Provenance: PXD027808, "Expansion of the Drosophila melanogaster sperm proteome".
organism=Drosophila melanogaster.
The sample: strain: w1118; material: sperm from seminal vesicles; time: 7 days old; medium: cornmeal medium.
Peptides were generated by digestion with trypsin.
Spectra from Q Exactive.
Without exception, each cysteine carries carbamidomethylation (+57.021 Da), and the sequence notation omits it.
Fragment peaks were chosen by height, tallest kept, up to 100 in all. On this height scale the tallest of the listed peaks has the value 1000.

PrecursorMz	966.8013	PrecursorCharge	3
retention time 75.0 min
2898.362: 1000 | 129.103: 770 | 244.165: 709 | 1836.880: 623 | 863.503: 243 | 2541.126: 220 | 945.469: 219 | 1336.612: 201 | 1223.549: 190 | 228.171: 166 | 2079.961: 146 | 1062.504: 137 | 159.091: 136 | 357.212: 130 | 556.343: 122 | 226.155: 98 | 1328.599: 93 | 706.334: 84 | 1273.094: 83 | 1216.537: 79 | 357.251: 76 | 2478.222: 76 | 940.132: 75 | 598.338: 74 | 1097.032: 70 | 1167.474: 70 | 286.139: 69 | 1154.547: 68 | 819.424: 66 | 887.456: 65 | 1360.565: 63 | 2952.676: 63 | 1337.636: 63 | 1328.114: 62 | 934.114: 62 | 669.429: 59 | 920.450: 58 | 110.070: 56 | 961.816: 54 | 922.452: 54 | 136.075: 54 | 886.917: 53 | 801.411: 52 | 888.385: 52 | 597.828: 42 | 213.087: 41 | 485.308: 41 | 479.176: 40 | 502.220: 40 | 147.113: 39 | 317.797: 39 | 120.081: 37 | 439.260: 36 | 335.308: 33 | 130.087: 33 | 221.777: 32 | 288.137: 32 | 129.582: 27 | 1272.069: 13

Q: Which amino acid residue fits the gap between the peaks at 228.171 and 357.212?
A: Gap: 129.041 | Match: glutamate (E) | Residue mass: 129.043

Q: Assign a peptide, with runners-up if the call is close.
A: VKESFDIENPDWEDAM[Oxidation]LGHIAQLPK
Certainty: secure, 99%

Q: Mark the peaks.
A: [(110.070, "H immonium"), (120.081, "F immonium"), (129.103, "y1-H2O"), (130.087, "y1-NH3"), (147.113, "y1"), (159.091, "W immonium"), (213.087, "internal PD"), (226.155, "y2-H2O"), (228.171, "b2"), (244.165, "y2"), (357.212, "b3"), (357.251, "y3"), (479.176, "internal ESFD"), (485.308, "y4"), (556.343, "y5"), (597.828, "y11++"), (669.429, "y6"), (706.334, "b6"), (801.411, "b7-H2O"), (819.424, "b7"), (863.503, "y8"), (888.385, "b15++"), (945.469, "precursor-CH4SO+++"), (1062.504, "b9"), (1097.032, "y19++"), (1154.547, "y20++"), (1328.114, "b23++"), (1836.880, "y16"), (2079.961, "y18")]

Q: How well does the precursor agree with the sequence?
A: Theoretical m/z 966.8041; mass error -2.9 ppm.

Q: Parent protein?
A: FI21268p1 (anon-WO0140519.53, Q8IRH9), residues 133 to 157 (not unique: other genes encoding it, 1).